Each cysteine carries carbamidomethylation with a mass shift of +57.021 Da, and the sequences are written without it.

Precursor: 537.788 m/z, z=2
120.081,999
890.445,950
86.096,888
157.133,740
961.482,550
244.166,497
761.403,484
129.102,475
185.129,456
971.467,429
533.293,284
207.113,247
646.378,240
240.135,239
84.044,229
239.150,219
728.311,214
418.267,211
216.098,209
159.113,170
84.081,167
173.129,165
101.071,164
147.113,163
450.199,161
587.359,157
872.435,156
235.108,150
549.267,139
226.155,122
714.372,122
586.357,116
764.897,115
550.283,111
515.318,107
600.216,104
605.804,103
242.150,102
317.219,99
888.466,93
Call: LAEDIDTAVK
Match probability: 99%
Calculated mass: 1073.5605 Da
Matched intensity: 54%
Backbone bonds with an ion: 8 of 9
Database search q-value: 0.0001
Protein match: ATP-dependent zinc metalloprotease FTSH 2 (KIW84_072256, A0A9D4ZU44)
Location: 621-630
Fragment matches: 84.044: imm(E-H2O), 84.081: imm(K-NH3), 86.096: imm(L/I), 129.102: y1-H2O, 147.113: y1, 157.133: a2, 185.129: b2, 317.219: y3, 418.267: y4, 533.293: y5, 646.378: y6, 761.403: y7, 872.435: y8-H2O, 890.445: y8, 961.482: y9

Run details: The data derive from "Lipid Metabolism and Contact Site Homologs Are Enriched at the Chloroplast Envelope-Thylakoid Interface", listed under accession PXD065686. The sample comes from Lathyrus oleraceus. Experimental condition: material: chloroplast membrane fraction; extract: sucrose gradient membrane fraction, in-gel tryptic digest. Digestion protease: trypsin. The peptides were measured on Orbitrap Eclipse.